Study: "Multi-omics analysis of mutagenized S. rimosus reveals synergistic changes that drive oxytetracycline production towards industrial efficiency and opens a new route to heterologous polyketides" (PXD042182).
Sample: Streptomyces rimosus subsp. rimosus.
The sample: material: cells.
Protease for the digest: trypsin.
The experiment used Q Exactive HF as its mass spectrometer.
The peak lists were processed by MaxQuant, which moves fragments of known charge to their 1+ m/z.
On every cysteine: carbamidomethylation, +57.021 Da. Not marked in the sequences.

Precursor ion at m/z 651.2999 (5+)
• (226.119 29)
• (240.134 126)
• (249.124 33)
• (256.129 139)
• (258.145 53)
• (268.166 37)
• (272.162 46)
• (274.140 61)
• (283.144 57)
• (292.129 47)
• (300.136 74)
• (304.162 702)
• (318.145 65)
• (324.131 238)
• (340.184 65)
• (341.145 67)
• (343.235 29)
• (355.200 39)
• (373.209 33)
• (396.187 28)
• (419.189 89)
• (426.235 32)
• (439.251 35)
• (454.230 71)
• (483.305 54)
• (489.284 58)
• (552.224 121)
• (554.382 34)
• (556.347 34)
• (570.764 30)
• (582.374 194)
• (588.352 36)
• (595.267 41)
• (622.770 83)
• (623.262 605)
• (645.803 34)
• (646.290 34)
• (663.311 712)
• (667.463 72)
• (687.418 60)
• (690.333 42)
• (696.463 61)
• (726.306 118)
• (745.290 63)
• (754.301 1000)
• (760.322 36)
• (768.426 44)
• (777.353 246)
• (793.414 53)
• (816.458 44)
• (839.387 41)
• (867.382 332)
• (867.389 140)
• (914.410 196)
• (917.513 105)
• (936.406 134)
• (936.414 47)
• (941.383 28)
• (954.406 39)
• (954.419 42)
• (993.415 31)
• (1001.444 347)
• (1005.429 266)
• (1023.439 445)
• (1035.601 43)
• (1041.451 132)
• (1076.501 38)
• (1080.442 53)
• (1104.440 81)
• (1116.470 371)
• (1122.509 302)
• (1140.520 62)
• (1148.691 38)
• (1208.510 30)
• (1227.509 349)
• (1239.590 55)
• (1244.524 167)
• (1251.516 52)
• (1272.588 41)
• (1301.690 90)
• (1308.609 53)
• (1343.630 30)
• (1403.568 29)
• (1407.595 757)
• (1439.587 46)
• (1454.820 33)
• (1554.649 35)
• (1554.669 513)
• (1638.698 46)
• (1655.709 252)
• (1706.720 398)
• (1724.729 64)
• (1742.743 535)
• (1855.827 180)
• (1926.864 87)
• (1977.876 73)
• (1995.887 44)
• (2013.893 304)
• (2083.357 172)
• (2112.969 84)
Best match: DAHPMAMLSSVVSALSTFYQDSHNPFDER
Probability correct: 99%
Other candidates: -
Mods: none
Elemental formula: C141H210N38O47S2
Calculated mass: 3251.4652 Da
Precursor error: -0.6 ppm
Share of listed intensity explained: 75%
Bond coverage: 23 of 28
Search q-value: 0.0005
Source protein: Citrate synthase (gltA2, A0ABY3Z882)
Measured neutral mass: 3251.463 Da
Stretches of unproven order: D1-H3, P4-M5, P25-F26, E28-R29
Fragment matches: 240.134 internal VSA-H2O, 249.124 internal TF, 256.129 internal SSV-H2O, 258.145 internal VSA, 272.162 internal SAL, 274.140 internal SSV, 292.129 internal YQ, 300.136 internal PMA, 304.162 y2, 324.131 b3, 373.209 internal SSVV, 419.189 y3, 552.224 b5, 570.764 b11 2+, 595.267 a6, 622.770 y10 2+, 623.262 b6, 646.290 y5-NH3, 663.311 y5, 690.333 b14-H2O 2+, 726.306 a7, 754.301 b7, 760.322 y6-NH3, 777.353 y6, 839.387 a8, 867.389 b8, 914.410 y7, 936.406 b9-H2O, 954.419 b9, 1001.444 y8, 1023.439 b10-H2O, 1041.451 b10, 1116.470 y9, 1122.509 b11-H2O, 1140.520 b11, 1227.509 y10-NH3, 1239.590 b12, 1244.524 y10, 1308.609 b13-H2O, 1407.595 y11, 1554.669 y12, 1638.698 y13-NH3, 1655.709 y13, 1724.729 y14-H2O, 1742.743 y14, 1855.827 y15, 1926.864 y16, 1995.887 y17-H2O, 2013.893 y17, 2112.969 y18